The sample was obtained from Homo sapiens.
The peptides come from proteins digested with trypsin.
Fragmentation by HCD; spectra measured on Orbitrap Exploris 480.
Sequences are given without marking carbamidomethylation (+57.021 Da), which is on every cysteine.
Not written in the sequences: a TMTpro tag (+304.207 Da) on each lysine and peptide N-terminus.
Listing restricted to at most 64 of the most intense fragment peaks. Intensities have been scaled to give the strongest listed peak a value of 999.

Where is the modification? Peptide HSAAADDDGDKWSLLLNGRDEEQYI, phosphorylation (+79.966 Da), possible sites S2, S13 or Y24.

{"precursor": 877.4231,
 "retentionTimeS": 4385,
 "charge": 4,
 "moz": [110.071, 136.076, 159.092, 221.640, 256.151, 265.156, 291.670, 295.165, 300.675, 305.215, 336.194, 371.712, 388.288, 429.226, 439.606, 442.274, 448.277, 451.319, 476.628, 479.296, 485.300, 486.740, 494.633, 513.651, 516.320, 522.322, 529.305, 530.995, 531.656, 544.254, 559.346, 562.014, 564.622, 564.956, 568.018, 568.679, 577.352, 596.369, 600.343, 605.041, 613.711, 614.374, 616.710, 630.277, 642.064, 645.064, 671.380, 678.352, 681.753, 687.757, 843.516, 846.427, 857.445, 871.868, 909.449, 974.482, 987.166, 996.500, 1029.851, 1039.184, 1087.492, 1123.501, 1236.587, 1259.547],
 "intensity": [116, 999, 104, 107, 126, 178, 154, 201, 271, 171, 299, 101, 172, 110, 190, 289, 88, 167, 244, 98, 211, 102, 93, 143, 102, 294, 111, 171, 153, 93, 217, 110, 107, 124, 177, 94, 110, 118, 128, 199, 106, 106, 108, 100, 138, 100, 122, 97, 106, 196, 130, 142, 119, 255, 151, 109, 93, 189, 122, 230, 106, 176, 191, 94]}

S13 accounts for b2^2 at 265.156, b3^2 at 300.675 and b4^2 at 336.194, which S2 cannot do. Modification at S13 explains y2 at 295.165, y9 at 1123.501 and y10 at 1236.587; modification at Y24 does not. S13 bears the modification, and the peptide is HSAAADDDGDKWS[Phospho]LLLNGRDEEQYI.

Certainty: confident, 99%
Fragment matches: 110.071 immonium H, 136.076 immonium Y, 159.092 immonium W, 221.640 b1^2, 256.151 b2-H2O^2, 265.156 b2^2, 291.670 b3-H2O^2, 295.165 y2, 300.675 b3^2, 305.215 whole tag, 336.194 b4^2, 371.712 b5^2, 429.226 b6^2, 442.274 b1, 486.740 b7^2, 529.305 b2, 544.254 b8^2, 564.622 b11^3, 564.956 b11^3+i, 600.343 b3, 630.277 b10^2, 671.380 b4, 846.427 b11^2, 857.445 b6, 1087.492 b8, 1123.501 y9, 1236.587 y10, 1259.547 b10